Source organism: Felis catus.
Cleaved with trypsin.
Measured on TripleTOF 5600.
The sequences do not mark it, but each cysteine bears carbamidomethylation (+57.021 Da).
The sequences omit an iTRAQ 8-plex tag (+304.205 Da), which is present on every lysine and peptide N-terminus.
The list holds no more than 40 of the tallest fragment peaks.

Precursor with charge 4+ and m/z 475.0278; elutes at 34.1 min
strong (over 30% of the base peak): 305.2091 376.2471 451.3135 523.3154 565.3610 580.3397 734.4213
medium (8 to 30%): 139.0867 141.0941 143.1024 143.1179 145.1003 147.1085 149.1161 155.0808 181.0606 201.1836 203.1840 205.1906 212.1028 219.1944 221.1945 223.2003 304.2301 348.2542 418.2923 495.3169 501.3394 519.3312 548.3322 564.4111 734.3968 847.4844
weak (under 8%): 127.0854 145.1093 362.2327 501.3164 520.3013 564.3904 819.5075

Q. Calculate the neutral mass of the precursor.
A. From (m/z − 1.00728) × 4 we get 1896.082 Da.

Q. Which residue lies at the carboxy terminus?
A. The residue is lysine (K).

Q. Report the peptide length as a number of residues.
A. Residue count: 13.

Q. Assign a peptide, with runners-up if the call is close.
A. AFGPGLESGLVNK - very strong, 99%

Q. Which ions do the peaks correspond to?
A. 127.0854 is GP-CO internal, 155.0808 is GP internal, 212.1028 is GPG internal, 305.2091 is intact tag, 348.2542 is a1, 376.2471 is b1, 451.3135 is y1, 495.3169 is a2, 523.3154 is b2, 548.3322 is y2-NH3, 565.3610 is y2, 580.3397 is b3, 734.4213 is b5, 847.4844 is b6

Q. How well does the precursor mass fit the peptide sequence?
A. Since the calculated m/z is 475.0305, the error works out to -5.8 ppm.

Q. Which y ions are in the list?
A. y1 and y2.

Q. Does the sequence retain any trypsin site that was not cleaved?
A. None.

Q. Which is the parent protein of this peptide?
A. Calponin-homology (CH) domain-containing protein (FLNC, A0ABI7X0H7), residues 1377 to 1389.